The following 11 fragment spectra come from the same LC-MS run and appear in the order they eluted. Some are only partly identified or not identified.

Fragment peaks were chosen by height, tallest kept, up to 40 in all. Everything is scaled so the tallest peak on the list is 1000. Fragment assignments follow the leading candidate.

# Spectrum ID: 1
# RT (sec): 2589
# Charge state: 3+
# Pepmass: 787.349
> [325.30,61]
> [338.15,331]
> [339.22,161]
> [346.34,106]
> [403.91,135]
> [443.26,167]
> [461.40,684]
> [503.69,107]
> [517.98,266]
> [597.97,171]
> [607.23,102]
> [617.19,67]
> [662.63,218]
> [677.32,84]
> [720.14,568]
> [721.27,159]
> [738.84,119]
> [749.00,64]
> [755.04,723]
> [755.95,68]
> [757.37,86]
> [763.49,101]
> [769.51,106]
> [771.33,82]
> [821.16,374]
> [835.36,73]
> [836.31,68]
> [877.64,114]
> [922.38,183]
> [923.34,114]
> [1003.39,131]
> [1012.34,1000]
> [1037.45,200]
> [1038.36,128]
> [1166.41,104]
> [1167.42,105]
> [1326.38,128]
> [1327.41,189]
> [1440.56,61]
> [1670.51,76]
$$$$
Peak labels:
338.15 → y2
403.91 → b5^2+
443.26 → b2
461.40 → b6^2+
517.98 → b7^2+
597.97 → b8^2+
607.23 → y5
662.63 → b9^2+
677.32 → b4
763.49 → b11^2+
821.16 → b12^2+
835.36 → y7
877.64 → b13^2+
922.38 → y8
923.34 → y8 M+1
1003.39 → b16-17^2+ or b16-18^2+
1012.34 → b16^2+
1037.45 → y9
1038.36 → y9 M+1
1166.41 → y10
1326.38 → y11
Candidate sequences:
#1 [TMT6plex]-NVPHEDIC[Carbamidomethyl]EDSDID[Dehydrated]GDYR, 45%
#2 [TMT6plex]-NVPHEDIC[Carbamidomethyl]EDSDIDGD[Dehydrated]YR, 45%
#3 something unlisted, 10%

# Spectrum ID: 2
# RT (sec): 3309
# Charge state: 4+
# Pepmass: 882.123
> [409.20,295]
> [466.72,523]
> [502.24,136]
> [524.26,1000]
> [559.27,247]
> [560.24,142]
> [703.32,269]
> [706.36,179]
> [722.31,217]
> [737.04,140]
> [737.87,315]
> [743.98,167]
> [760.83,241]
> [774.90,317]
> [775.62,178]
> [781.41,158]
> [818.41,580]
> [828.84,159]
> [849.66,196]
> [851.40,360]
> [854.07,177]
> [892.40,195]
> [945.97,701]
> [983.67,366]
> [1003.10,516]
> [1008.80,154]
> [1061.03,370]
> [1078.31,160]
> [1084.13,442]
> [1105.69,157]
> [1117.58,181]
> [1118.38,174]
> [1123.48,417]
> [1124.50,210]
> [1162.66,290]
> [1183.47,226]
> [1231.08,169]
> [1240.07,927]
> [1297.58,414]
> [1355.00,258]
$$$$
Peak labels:
409.20 → b3^2+
466.72 → b4^2+
502.24 → y4
524.26 → b5^2+
559.27 → y5
703.32 → b9^2+
722.31 → y6
760.83 → b10^2+
818.41 → b11^2+
851.40 → y7
945.97 → y16^2+
1003.10 → y17^2+
1061.03 → y18^2+
1231.08 → y22-18^2+
1240.07 → y22^2+
1297.58 → y23^2+
1355.00 → y24^2+
Candidate sequences:
#1 [TMT6plex]-DK[TMT6plex]DDDGGEDDDANC[Carbamidomethyl]NLIC[Carbamidomethyl]GDEYGPETR + a sodium ion in place of a proton (+21.982 Da) (site open), 40%
#2 something unlisted, 60%

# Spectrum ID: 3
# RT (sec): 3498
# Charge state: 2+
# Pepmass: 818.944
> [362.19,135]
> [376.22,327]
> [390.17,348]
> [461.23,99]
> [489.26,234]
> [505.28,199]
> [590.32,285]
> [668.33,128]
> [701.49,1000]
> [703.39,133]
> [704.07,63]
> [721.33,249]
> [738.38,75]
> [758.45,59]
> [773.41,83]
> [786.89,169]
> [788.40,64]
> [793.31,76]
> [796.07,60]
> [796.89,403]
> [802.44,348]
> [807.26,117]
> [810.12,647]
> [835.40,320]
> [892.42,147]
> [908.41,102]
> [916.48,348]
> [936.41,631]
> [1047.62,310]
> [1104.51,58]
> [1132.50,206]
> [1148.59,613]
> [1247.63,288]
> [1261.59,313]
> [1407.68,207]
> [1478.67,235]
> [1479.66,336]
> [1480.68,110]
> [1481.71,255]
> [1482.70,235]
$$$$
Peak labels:
362.19 → a1
376.22 → y1
390.17 → b1
461.23 → a2
489.26 → b2
505.28 → y2
590.32 → b3
701.49 → y4
703.39 → b4-18
721.33 → b4
802.44 → y5
810.12 → precursor-18^2+
835.40 → b5
908.41 → a6
916.48 → y6
936.41 → b6
1047.62 → y7
1104.51 → a8
1132.50 → b8
1148.59 → y8
1247.63 → y9
1261.59 → b9
Candidate sequences:
#1 [TMT6plex]-C[Carbamidomethyl]VTMNTPVEK[TMT6plex], 99%
Matched intensity: 72%
Order not fixed by the main ion series: P7-V8

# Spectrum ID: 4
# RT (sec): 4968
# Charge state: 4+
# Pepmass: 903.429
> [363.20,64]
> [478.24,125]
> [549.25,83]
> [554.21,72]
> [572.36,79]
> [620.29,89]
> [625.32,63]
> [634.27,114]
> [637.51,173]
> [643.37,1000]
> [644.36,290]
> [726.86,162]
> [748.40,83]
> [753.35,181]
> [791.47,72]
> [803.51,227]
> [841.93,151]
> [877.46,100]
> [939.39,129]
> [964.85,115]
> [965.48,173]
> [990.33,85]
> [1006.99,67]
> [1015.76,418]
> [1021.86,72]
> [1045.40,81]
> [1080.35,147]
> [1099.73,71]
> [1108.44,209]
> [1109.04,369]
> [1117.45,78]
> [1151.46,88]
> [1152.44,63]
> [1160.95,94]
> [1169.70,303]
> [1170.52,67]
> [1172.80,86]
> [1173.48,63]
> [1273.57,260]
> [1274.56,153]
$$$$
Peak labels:
363.20 → y3
478.24 → y4
549.25 → y5
554.21 → b4-18
572.36 → b4
620.29 → y6
625.32 → b5-18
637.51 → y12^2+
643.37 → b5
644.36 → b5 M+1
726.86 → b13^2+
748.40 → y7
791.47 → b14^2+
841.93 → b15^2+
877.46 → y8
964.85 → y18^2+
1015.76 → y19^2+
1080.35 → y20^2+
1099.73 → y21-18^2+
1108.44 → y21^2+
1169.70 → b21^2+
1172.80 → y22^2+
1273.57 → y12
1274.56 → y12 M+1
Candidate sequences:
#1 [TMT6plex]-AAEAAPPTQ[Deamidated]EAQGETEPTEQAPDALEQAADTSR, 50%
#2 [TMT6plex]-AAEAAPPTQEAQ[Deamidated]GETEPTEQAPDALEQAADTSR, 25%
#3 something unlisted, 25%

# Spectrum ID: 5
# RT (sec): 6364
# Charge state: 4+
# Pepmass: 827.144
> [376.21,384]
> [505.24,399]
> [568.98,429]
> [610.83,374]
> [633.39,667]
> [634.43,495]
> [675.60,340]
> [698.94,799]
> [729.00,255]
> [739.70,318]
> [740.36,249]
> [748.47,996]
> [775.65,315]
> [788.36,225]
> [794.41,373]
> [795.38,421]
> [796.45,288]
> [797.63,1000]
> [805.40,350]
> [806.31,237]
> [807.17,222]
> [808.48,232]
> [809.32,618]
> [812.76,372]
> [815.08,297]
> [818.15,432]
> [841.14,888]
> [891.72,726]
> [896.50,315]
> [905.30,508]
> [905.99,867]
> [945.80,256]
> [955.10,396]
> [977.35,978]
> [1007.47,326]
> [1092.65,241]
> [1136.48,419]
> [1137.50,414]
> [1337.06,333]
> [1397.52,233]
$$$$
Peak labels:
376.21 → y1
505.24 → y2
610.83 → y6^2+
633.39 → y3
675.60 → y7^2+
748.47 → b11^2+
797.63 → y9^2+
812.76 → b12^2+
841.14 → y10^2+
905.30 → y11^2+
945.80 → y12-18^2+
955.10 → y12^2+
1007.47 → b7
1136.48 → b8
1337.06 → b19^2+
Candidate sequences:
#1 [TMT6plex]-FGESEEVEMEVESDEEDDK[TMT6plex]QEK[TMT6plex] picked at isotope +1, 99%
Matched intensity: 43%
Order not fixed by the main ion series: F1-V7, M9-E10, D14-E15, D17-K19

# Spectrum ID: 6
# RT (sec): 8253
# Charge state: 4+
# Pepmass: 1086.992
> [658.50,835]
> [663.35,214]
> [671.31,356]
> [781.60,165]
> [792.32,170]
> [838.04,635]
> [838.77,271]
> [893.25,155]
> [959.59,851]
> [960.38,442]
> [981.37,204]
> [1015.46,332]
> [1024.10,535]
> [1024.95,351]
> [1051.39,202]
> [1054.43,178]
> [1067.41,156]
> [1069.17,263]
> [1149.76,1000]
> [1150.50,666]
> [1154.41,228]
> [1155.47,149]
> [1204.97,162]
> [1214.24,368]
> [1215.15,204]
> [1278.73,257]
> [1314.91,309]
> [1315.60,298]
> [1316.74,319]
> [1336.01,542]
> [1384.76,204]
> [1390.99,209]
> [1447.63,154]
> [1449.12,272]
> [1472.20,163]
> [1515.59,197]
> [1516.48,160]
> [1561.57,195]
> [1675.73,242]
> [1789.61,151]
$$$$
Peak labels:
658.50 → b10^2+
663.35 → y5
671.31 → b4
781.60 → b12^2+
792.32 → y6
838.04 → b13^2+
893.25 → y7
959.59 → b7
1024.10 → b16^2+
1067.41 → y9
1149.76 → y21^2+
1154.41 → y10
1155.47 → y10 M+1
1204.97 → y22-18^2+
1214.24 → y22^2+
1278.73 → y23^2+
1315.60 → b10
1336.01 → y24^2+
1384.76 → y12
1515.59 → y27^2+
1561.57 → b12
Candidate sequences:
#1 [TMT6plex]-EQAINSSENIMDINEEPGTTEGEEITESSSTEEMEVR picked at isotope +1, 90%
Matched intensity: 60%
Order not fixed by the main ion series: E1-I4, N5-S7, E8-I10, M11-D12, P17-I25, T26-E27, E33-R37

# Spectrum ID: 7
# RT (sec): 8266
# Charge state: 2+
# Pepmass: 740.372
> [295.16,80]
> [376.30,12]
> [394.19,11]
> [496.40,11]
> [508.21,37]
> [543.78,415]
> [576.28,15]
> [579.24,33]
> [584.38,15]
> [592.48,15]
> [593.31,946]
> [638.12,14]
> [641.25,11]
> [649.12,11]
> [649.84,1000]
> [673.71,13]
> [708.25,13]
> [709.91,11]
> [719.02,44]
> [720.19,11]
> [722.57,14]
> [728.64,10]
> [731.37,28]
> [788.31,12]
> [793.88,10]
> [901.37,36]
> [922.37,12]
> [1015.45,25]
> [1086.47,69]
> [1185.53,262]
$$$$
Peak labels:
295.16 → y2
394.19 → y3
576.28 → b3
579.24 → y5
731.37 → precursor-18^2+
788.31 → b5
901.37 → b6
1015.45 → b7
1086.47 → b8
1185.53 → b9
Candidate sequences:
#1 [TMT6plex]-C[Carbamidomethyl]ADPDLNAVLY, 90%
Matched intensity: 18%
Order not fixed by the main ion series: C1-D3, P4-D5, L10-Y11

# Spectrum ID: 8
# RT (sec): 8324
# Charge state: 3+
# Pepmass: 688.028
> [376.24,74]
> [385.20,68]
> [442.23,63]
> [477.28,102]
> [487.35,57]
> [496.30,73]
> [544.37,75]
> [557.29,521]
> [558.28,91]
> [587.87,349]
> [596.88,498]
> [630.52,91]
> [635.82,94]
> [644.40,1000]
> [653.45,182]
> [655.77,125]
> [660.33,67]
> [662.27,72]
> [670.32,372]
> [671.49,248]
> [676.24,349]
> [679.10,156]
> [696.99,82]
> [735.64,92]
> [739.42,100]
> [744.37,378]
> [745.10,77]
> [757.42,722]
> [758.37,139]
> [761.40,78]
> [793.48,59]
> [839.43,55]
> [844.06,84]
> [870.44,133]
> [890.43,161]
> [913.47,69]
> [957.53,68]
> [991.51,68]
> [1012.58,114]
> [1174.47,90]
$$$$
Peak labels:
385.20 → y3
442.23 → y4
496.30 → b7^2+
544.37 → b8-18^2+
557.29 → y5
558.28 → y5 M+1
587.87 → b9-18^2+
596.88 → b9^2+
644.40 → b10-18^2+
653.45 → b10^2+
662.27 → a4
670.32 → y6
696.99 → b11^2+
739.42 → y7-18
744.37 → b12-18^2+
757.42 → y7
758.37 → y7 M+1
761.40 → b5
839.43 → b14^2+
870.44 → y8
890.43 → b6
957.53 → y9
991.51 → b7
1174.47 → b9-18
Candidate sequences:
#1 [TMT6plex]-LDTMAETNSISLN[Deamidated]GPLR, 98%
Matched intensity: 75%
Order not fixed by the main ion series: L1-A5, P15-R17

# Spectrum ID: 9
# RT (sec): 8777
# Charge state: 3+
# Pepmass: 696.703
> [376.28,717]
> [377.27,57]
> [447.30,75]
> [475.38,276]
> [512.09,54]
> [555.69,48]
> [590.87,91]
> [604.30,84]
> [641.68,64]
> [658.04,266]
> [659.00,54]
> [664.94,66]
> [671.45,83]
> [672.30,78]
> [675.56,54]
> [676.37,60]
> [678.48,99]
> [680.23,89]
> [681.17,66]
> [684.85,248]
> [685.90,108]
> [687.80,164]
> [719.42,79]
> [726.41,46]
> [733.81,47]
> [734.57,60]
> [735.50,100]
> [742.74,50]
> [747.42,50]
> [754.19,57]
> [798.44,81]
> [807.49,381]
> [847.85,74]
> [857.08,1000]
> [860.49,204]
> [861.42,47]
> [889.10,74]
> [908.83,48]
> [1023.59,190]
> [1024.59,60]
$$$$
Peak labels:
376.28 → y1
377.27 → y1 M+1
475.38 → y2
604.30 → y3
671.45 → y10^2+
676.37 → b10-18^2+
719.42 → y4
726.41 → y11-18^2+
735.50 → y11^2+
747.42 → b4
798.44 → b12-18^2+
807.49 → b12^2+
857.08 → b13^2+
860.49 → b5
861.42 → b5 M+1
1023.59 → b6
1024.59 → b6 M+1
Candidate sequences:
#1 [TMT6plex]-LFQ[Deamidated]QIYSDGSDEVK[TMT6plex], 55%
#2 [TMT6plex]-LFQQ[Deamidated]IYSDGSDEVK[TMT6plex], 40%

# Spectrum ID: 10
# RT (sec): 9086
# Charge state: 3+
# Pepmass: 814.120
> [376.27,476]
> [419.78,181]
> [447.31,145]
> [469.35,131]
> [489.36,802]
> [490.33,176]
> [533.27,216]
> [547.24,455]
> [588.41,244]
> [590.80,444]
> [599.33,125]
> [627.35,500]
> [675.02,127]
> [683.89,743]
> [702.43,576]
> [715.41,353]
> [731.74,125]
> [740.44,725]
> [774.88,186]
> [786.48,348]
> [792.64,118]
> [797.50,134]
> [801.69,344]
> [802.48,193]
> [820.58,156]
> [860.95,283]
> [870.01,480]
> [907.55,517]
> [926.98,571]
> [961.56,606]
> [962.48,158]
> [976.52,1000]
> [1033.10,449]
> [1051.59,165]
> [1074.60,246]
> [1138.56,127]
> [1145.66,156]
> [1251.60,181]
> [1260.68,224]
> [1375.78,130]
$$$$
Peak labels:
376.27 → y1
419.78 → b5^2+
469.35 → b6^2+
489.36 → y2
533.27 → b8^2+
588.41 → y3
590.80 → b9^2+
599.33 → a3
627.35 → b3
675.02 → b11-18^2+
683.89 → b11^2+
702.43 → y4
740.44 → b12^2+
801.69 → y5 or y13^2+
820.58 → b13^2+
860.95 → b14-18^2+
870.01 → b14^2+
907.55 → y15^2+
926.98 → b15^2+
961.56 → y6
962.48 → y6 M+1
1033.10 → b17^2+
1074.60 → y7
1260.68 → y9
1375.78 → y10
Candidate sequences:
#1 [TMT6plex]-IFHPNVGAN[Deamidated]GEIC[Carbamidomethyl]VNVLK[TMT6plex], 98%
Matched intensity: 71%
Order not fixed by the main ion series: I1-H3, P4-N5, G7-A8, G10-E11

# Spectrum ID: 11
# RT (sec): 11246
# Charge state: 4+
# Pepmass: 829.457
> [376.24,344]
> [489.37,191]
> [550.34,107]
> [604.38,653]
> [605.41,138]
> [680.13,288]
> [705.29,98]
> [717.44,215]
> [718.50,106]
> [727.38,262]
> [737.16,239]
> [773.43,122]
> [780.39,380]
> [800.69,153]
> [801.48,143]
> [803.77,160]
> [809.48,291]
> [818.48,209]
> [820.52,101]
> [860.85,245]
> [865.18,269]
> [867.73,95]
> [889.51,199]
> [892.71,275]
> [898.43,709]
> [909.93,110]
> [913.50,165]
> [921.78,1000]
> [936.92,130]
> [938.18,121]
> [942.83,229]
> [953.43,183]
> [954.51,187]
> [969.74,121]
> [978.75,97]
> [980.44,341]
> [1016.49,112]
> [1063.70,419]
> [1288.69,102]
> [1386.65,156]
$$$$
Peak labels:
376.24 → y1
489.37 → y2
604.38 → y3
605.41 → y3 M+1
717.44 → y4
718.50 → y4 M+1
737.16 → y12^2+ or b12^2+
773.43 → b5
818.48 → y5
865.18 → b14^2+
889.51 → y6
921.78 → y15^2+ or b15^2+
969.74 → y16-18^2+
978.75 → y16^2+
1016.49 → b8
1063.70 → b18^2+
Candidate sequences:
#1 [TMT6plex]-EESVVGSVTQLNQQIGQVNNAATLDLK[TMT6plex] picked at isotope +1, 90%
Matched intensity: 47%
Order not fixed by the main ion series: E1-V5, G6-V8, T9-L11, N12-Q14, I15-V18, N19-A21

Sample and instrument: Sample species: Homo sapiens. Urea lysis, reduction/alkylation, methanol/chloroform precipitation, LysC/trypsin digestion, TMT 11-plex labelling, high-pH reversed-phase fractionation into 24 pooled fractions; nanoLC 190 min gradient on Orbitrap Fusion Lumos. Conditions of this sample: run type: fraction series; strain: Jurkat; material: cells; health: T-cell acute lymphoblastic leukemia cell line; time: 4 hours; tmt channels: vehicle (DMSO) x3, ALV1 1 µM, ALV2 1 µM; fraction: 1. Digestion enzyme: trypsin. Instrument: Orbitrap Fusion Lumos, CID. Low-resolution MS/MS; allow 0.5 m/z on fragment masses.